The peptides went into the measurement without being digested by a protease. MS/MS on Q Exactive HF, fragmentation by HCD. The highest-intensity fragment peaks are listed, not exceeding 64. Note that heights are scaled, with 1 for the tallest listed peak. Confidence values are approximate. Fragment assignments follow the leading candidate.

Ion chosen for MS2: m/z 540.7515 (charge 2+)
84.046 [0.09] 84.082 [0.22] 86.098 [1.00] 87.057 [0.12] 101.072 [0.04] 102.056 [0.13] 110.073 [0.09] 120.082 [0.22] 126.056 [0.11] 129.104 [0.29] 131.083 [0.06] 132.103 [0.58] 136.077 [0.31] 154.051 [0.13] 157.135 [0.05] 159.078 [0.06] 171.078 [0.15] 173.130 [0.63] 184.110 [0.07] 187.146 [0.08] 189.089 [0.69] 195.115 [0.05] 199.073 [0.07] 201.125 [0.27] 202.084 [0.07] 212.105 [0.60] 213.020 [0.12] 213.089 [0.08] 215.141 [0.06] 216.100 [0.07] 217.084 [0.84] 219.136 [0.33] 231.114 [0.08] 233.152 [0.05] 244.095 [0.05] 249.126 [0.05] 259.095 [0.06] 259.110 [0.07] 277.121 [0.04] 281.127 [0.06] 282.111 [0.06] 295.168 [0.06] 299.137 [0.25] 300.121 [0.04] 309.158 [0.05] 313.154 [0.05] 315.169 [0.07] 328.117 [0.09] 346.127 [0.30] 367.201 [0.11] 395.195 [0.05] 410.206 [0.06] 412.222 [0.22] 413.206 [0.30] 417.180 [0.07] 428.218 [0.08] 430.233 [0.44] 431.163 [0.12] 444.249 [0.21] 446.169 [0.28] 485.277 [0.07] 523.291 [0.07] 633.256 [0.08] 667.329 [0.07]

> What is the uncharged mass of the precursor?
1079.488 Da, i.e. (m/z − 1.00728) × 2.

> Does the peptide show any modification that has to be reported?
None.

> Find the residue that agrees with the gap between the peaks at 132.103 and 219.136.
Between the peaks lies a gap of 87.033, matching serine (S), for which the residue mass is 87.032.

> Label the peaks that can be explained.
  132.103 y1
  219.136 y2
  430.233 y4
  217.084 b2
  346.127 b3
  201.125 y2-H2O
  315.169 y3-H2O
  412.222 y4-H2O
  413.206 y4-NH3
  199.073 b2-H2O
  328.117 b3-H2O
  633.256 b6-H2O
  189.089 a2
  131.083 internal GT-CO
  159.078 internal GT
  184.110 internal PN-CO
  202.084 internal NS
  212.105 internal PN
  249.126 internal EF-CO
  259.095 internal EE
  259.110 internal EF-H2O
  277.121 internal EF
  281.127 internal PNS-H2O
  299.137 internal PNS
  313.154 internal TPN
  84.046 imm E-H2O
  86.098 imm L/I
  87.057 imm N
  102.056 imm E
  120.082 imm F

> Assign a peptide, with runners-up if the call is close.
SEEFGTPNSL (confidence 99%)

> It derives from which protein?
BTB/POZ domain-containing protein 7 (BTBD7, Q9P203), residues 224 to 233.

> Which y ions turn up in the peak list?
y1, y2 and y4.